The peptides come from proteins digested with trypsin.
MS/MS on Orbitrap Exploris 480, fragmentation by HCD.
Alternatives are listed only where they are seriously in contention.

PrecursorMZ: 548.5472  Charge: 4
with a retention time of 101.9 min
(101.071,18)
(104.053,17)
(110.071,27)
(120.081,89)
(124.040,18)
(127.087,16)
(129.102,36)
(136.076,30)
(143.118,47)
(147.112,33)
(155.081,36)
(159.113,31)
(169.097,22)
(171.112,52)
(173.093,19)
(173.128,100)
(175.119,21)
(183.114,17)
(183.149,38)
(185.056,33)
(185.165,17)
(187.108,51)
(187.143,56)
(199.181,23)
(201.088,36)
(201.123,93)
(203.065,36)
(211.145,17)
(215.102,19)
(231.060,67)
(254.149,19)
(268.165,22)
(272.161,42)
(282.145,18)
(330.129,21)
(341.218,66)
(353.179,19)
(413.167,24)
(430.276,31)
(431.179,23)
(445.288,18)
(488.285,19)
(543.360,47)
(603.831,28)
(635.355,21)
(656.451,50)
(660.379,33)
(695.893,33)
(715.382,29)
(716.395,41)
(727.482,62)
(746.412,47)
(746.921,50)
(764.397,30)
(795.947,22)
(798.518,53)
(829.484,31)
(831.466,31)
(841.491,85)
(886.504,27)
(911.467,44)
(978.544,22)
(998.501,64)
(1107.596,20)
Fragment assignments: {"110.07": "imm. H", "129.10": "y1-H2O", "147.11": "y1", "203.07": "a2", "231.06": "b2", "254.15": "int TVA-H2O", "272.16": "int TVA", "330.13": "b3", "413.17": "b4-H2O", "431.18": "b4", "445.29": "y4", "603.83": "y11^2", "660.38": "y12^2", "695.89": "y13^2", "746.41": "y14^2", "795.95": "y15^2", "831.47": "y16^2", "841.49": "y8", "978.54": "y9", "1107.60": "y10"}
Possible peptides: {"DDVTVAVTAIVEHPALDAARK": "99%"}
Modifications: none
Calculated monoisotopic mass: 2190.1644 Da
Precursor error: -2.2 ppm
Intensity explained: 29%
Backbone bonds with an ion: 14 of 20
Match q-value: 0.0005
Measured neutral mass: 2190.160 Da
Specificity: one end was not made by the enzyme
Order not shown by the fragments: P14-D17, A18-R20